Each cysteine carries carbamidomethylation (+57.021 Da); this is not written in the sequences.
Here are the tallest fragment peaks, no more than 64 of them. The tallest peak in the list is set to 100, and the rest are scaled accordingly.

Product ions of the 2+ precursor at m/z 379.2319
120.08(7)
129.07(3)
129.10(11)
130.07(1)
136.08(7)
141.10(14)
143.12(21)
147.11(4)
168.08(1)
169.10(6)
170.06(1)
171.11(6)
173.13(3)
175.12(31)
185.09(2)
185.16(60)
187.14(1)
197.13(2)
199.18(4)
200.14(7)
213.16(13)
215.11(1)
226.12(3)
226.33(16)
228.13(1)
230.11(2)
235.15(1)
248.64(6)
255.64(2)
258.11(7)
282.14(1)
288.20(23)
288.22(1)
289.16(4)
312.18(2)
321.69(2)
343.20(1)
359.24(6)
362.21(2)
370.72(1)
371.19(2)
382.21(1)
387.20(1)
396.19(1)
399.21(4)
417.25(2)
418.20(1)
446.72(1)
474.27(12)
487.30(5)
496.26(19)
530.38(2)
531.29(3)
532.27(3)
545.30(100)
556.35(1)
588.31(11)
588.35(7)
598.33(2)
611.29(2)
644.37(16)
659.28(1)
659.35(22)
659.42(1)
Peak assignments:
m/z 175.12: y1 +R
m/z 288.20: y2 +L
m/z 417.25: y3 +E
m/z 474.27: y4 +G
m/z 545.30: y5 +A
m/z 644.37: y6 +V
m/z 213.16: b2 +LV
m/z 185.16: a2
m/z 129.07: int. AG
m/z 143.12: int. VA-CO
m/z 171.11: int. VA
m/z 228.13: int. VAG
m/z 258.11: int. AGE
m/z 371.19: int. AGEL
Assignment: LVAGELR
ID confidence: 0.99
PTMs: none
Theoretical neutral mass: 756.4494 Da
Intensity explained: 58%
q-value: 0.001
Source protein: Immunoglobulin superfamily member 8 (Igsf8, A0A8I6ANQ3)
Position in protein: 286-292
Order not fixed by the main ion series: none

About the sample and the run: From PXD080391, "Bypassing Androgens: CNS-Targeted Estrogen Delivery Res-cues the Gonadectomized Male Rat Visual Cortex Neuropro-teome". Organism: Rattus norvegicus. Sample details: strain: Brown Norway; material: visual cortex; treatment: orchiectomy. The peptides result from digestion with trypsin. Spectra from Orbitrap Exploris 480.